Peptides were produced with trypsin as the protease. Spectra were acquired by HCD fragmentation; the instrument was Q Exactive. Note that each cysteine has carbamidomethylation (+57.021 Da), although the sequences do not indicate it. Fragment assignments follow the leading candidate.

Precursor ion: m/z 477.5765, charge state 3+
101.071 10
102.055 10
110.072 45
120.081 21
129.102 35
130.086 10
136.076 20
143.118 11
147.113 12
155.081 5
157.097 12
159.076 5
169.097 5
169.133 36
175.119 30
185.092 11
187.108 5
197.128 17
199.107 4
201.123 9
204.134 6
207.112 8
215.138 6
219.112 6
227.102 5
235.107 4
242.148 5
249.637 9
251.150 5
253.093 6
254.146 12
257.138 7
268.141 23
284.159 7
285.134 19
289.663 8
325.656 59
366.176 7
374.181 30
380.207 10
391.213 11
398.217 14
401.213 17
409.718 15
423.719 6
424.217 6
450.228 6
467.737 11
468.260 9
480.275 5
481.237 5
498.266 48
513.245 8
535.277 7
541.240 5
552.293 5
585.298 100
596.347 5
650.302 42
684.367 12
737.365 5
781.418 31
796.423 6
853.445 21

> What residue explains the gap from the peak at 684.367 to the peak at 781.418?
Subtraction gives 97.051, which matches the residue mass of proline (P) (97.053).

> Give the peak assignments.
102.055 = imm(E), 110.072 = imm(H), 120.081 = imm(F), 157.097 = internal SP-CO, 169.097 = internal VS-H2O, 169.133 = internal PV-CO, 175.119 = y1, 185.092 = internal SP, 187.108 = internal VS, 197.128 = internal PV, 199.107 = internal PE-CO, 227.102 = internal PE, 249.637 = y4²⁺, 251.150 = internal IH, 253.093 = internal HD, 257.138 = a2, 268.141 = b4²⁺, 284.159 = internal PVS, 285.134 = b2, 325.656 = b5²⁺, 366.176 = internal IHD, 374.181 = b6²⁺, 380.207 = b3-H2O, 391.213 = y7²⁺, 398.217 = b3, 401.213 = y3, 423.719 = b7²⁺, 424.217 = b7²⁺ isotope, 481.237 = y4-NH3, 498.266 = y4, 513.245 = internal FIHD, 535.277 = b4, 585.298 = y5, 650.302 = b5, 684.367 = y6, 781.418 = y7

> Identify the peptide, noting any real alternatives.
HFIHDPVSPPER [99%]

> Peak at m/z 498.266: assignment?
m/z 498.266 represents y4, namely the last 4 residues (PPER), charge 1+.